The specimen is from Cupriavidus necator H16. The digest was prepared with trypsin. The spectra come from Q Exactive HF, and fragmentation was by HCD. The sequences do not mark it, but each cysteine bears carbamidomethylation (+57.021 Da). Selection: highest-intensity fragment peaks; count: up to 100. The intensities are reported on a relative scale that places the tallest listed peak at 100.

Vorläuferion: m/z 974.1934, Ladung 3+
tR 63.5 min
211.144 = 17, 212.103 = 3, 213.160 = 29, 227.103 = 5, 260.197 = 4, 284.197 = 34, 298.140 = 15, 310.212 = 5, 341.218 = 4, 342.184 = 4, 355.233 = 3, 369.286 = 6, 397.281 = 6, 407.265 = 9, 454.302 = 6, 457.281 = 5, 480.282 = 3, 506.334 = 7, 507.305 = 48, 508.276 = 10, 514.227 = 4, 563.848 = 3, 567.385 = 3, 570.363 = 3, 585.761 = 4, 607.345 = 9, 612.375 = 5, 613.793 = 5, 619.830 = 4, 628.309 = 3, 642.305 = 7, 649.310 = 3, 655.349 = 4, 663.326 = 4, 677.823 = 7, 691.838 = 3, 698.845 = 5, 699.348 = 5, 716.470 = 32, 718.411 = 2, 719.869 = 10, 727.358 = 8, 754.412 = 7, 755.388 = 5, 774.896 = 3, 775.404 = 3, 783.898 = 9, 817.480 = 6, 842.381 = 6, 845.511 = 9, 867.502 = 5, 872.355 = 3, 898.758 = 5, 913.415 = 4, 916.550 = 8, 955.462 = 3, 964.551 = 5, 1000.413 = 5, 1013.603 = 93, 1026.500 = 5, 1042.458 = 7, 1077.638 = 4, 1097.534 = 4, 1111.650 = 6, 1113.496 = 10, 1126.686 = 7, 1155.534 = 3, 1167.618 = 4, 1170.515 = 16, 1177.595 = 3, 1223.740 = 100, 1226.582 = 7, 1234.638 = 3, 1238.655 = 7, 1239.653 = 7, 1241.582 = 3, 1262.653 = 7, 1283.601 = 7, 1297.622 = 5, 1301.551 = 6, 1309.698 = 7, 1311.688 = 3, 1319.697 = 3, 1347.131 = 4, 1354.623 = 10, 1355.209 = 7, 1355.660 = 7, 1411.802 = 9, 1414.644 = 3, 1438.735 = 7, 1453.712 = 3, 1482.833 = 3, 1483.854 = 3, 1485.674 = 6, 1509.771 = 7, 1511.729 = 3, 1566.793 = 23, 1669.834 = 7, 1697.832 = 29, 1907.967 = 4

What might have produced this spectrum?
IVAIGLNYADHAAEAGMPLPAEPIVFLK
Match confidence: 0.99

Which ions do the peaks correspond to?
211.144 (internal PL), 213.160 (b2), 227.103 (internal EP), 260.197 (y2), 284.197 (b3), 298.140 (internal PAE), 310.212 (y5 2+), 341.218 (internal VAIG), 342.184 (internal MPL), 355.233 (internal AIGL), 369.286 (a4), 397.281 (b4), 407.265 (y3), 454.302 (b5), 457.281 (internal PIVF), 506.334 (y4), 507.305 (y9 2+), 508.276 (internal PLPAE), 563.848 (y10 2+), 567.385 (b6), 570.363 (internal PIVFL), 607.345 (internal PAEPIV), 612.375 (y11 2+), 619.830 (b12 2+), 655.349 (b13 2+), 716.470 (y6), 719.869 (b14 2+), 755.388 (b15 2+), 774.896 (b16-H2O 2+), 775.404 (b16-H2O 2+ isotope), 783.898 (b16 2+), 845.511 (y7), 916.550 (y8), 1013.603 (y9), 1126.686 (y10), 1167.618 (b11), 1177.595 (y22 2+), 1223.740 (y11), 1238.655 (b12), 1239.653 (b12 isotope), 1262.653 (y24 2+), 1309.698 (b13), 1411.802 (y13), 1438.735 (b14), 1482.833 (y14), 1509.771 (b15), 1566.793 (b16), 1669.834 (a17), 1697.832 (b17), 1907.967 (b19)

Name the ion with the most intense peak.
The identity of the m/z 1223.740 peak is y11: the last 11 residues (PLPAEPIVFLK), charge 1+.